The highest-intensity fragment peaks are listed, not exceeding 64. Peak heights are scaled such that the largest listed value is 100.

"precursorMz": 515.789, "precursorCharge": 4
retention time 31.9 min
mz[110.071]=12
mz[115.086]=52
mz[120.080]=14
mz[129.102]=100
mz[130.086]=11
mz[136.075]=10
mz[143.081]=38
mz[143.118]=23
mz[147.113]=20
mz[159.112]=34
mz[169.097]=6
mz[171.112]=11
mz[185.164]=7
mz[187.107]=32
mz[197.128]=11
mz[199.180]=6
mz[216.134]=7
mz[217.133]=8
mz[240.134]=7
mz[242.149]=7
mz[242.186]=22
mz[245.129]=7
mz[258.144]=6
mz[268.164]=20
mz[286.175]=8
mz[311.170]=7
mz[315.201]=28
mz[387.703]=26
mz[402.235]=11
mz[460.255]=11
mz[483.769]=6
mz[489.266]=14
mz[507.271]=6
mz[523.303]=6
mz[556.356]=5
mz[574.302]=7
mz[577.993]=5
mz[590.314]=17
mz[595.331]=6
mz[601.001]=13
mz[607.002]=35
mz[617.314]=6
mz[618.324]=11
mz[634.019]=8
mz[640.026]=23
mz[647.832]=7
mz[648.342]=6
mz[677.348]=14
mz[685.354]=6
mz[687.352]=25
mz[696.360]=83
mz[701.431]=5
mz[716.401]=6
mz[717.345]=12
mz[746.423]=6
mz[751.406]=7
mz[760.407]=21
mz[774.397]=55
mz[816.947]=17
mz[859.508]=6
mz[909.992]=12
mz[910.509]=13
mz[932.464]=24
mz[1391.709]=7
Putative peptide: AAVSVLKPFSKGTPSTSSPAK (firm, 99%)
Chemical formula: C92H154N24O29
Annotation:
147.113	y1
315.201	y3
402.235	y4
489.266	y5
590.314	y6
677.348	y7
774.397	y8
387.703	y8++
932.464	y10
574.302	y12++
647.832	y13++
1391.709	y14
696.360	y14++
760.407	y15++
507.271	y15+++
816.947	y16++
577.993	y17+++
909.992	y18++
607.002	y18+++
640.026	y19+++
143.081	b2
242.149	b3
129.102	y1-H2O
130.086	y1-NH3
687.352	y14-H2O++
751.406	y15-H2O++
311.170	b4-H2O
115.086	a2
143.118	AV-CO internal
159.112	VS-CO internal
169.097	PA internal
171.112	AV internal
187.107	VS internal
216.134	SK internal
217.133	PF-CO internal
240.134	AVS-H2O internal
242.186	LK internal
245.129	PF internal
258.144	AVS internal
268.164	VSV-H2O internal
286.175	VSV internal
460.255	KPFS internal
618.324	PFSKGT internal
120.080	immonium F

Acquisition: Peptide fragmentation: HCD. The sample consists of synthetic peptides.